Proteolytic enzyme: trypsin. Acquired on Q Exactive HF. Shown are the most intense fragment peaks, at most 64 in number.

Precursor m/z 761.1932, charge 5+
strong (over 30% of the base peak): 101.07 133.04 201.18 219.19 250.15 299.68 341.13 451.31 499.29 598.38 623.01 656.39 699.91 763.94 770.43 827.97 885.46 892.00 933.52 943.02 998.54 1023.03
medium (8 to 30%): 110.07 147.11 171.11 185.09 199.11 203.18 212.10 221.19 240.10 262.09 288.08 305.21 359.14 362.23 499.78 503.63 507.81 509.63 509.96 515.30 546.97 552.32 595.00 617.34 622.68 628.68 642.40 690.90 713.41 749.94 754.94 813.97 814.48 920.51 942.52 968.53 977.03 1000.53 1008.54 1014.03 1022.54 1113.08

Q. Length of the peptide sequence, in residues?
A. 28 residues in total.

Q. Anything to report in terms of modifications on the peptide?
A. Yes, this peptide has an iTRAQ 8-plex tag on the N-terminus, carbamidomethylation on C15, carbamidomethylation on C18, deamidation on N24 and an iTRAQ 8-plex tag on K28.

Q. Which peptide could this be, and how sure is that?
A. (itraq8)-GHVLFRPTVSQQQTC(cam)PTC(cam)STTLLN(deam)GDFK(itraq8), probability 99%

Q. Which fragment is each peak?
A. 101.07 -> Imm-Q, 110.07 -> Imm-H, 133.04 -> Imm-C(cam), 171.11 -> int PT-CO, 199.11 -> int PT, 250.15 -> b2^2+, 262.09 -> int TC(cam), 288.08 -> int N(deam)GD, 299.68 -> b3^2+, 305.21 -> cleaved tag, 341.13 -> int TC(cam)P-H2O, 359.14 -> int TC(cam)P, 362.23 -> b1, 451.31 -> y1, 499.29 -> b2, 499.78 -> y6^2+, 507.81 -> b6^2+, 509.63 -> b11^3+, 509.96 -> b11^3+ M+1, 552.32 -> b12^3+, 595.00 -> b13^3+, 598.38 -> y2, 628.68 -> b14^3+, 656.39 -> b9^2+, 690.90 -> b10-H2O^2+, 699.91 -> b10^2+, 713.41 -> y3, 754.94 -> b11-H2O^2+, 763.94 -> b11^2+, 770.43 -> y4, 827.97 -> b12^2+, 885.46 -> y5, 892.00 -> b13^2+, 933.52 -> b14-H2O^2+, 942.52 -> b14^2+, 943.02 -> b14^2+ M+1, 998.54 -> y6, 1014.03 -> b15-NH3^2+, 1022.54 -> b15^2+, 1023.03 -> b15^2+ M+1, 1113.08 -> b17-NH3^2+

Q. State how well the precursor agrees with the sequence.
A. Calc. m/z 761.1961, error -3.8 ppm.

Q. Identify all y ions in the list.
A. y1, y2, y3, y4, y5 and y6.

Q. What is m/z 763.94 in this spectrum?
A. m/z 763.94 is assigned as b11^2+, that is, the first 11 residues (GHVLFRPTVSQ), charge 2+.

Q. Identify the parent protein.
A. Inter-alpha-trypsin inhibitor heavy chain H1 (A0A8C2SJM5), residues 229 to 256; the same sequence is also encoded elsewhere (other genes: 1).